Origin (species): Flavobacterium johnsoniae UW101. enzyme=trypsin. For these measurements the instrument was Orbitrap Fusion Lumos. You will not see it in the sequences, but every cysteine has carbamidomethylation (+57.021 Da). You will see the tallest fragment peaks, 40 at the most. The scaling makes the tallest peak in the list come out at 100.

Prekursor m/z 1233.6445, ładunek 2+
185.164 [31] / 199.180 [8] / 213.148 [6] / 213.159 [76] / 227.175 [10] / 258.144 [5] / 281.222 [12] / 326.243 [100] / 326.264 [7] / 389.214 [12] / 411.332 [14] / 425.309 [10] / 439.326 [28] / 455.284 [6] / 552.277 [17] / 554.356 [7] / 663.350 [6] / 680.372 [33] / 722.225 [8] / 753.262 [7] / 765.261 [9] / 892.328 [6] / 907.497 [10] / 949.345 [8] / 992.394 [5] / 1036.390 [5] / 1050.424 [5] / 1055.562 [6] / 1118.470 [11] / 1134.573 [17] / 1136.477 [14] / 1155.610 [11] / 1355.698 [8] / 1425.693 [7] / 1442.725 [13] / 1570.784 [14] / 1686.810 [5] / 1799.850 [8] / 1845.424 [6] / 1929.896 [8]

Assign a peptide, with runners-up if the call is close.
IVLIVENDGASAETFNIKYNQK
Reliability: high, 99%

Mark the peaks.
185.164 is a2, 199.180 is int. LI-CO, 213.159 is b2, 227.175 is int. LI, 258.144 is y2-NH3, 326.243 is b3, 389.214 is y3, 411.332 is a4, 425.309 is int. VLIV, 439.326 is b4, 455.284 is int. LIVE, 552.277 is y4, 663.350 is y5-NH3, 680.372 is y5, 907.497 is y7, 1155.610 is y9, 1355.698 is y11, 1425.693 is y12-NH3, 1442.725 is y12, 1570.784 is y14, 1799.850 is y16

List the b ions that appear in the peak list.
b2, b3 and b4.

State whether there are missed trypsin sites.
The count is 1, after K18.